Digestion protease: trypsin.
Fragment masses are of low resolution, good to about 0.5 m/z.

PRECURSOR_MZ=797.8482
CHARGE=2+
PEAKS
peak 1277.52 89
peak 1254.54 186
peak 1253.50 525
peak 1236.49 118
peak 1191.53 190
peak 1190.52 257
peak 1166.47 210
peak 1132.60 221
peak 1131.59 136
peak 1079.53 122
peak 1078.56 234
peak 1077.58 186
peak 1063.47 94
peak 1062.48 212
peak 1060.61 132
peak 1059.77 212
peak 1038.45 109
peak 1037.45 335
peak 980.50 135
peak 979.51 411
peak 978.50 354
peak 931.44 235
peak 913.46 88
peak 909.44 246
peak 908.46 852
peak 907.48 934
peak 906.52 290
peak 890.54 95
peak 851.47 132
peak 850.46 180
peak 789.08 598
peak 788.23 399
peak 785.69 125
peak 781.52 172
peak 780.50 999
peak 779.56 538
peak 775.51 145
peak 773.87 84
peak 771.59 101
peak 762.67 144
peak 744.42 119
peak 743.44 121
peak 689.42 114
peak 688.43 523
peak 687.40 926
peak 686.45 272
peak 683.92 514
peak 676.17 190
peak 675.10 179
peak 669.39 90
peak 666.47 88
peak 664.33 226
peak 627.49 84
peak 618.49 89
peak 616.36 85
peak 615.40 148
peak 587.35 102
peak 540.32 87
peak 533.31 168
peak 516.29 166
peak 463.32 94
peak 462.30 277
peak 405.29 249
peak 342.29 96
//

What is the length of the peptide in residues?
14 amino acid residues.

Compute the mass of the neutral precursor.
The calculation (m/z − 1.00728) × 2 returns 1593.682 Da.

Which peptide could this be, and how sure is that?
DLLSEEDEMQSNGK - 99%

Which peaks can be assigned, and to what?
{"y4": 405.29, "y5": 533.31, "y6": 664.33, "y8": 908.46, "y9": 1037.45, "y10": 1166.47, "y11": 1253.50, "y11^2+": 627.49, "y12^2+": 683.92, "b3": 342.29, "b6": 687.40, "b8": 931.44, "b9": 1062.48, "b10": 1190.52, "b11": 1277.52, "y5-NH3": 516.29, "y11-NH3": 1236.49, "b5-H2O": 540.32, "b6-H2O": 669.39, "b8-H2O": 913.46, "precursor-H2O^2+": 789.08, "b6 isotope": 688.43, "y8 isotope": 909.44, "y9 isotope": 1038.45, "b9 isotope": 1063.47, "b10 isotope": 1191.53, "y11 isotope": 1254.54}

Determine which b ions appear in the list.
b3, b6, b8, b9, b10 and b11.

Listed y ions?
y4, y5, y6, y8, y9, y10, y11 and y12.

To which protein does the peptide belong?
long-chain-fatty-acid--CoA ligase (A0A8W8IL50), residues 63 to 76; it is shared, with other genes numbering 2.

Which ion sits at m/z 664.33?
That's y6 at m/z 664.33, in other words the last 6 residues (MQSNGK), charge 1+.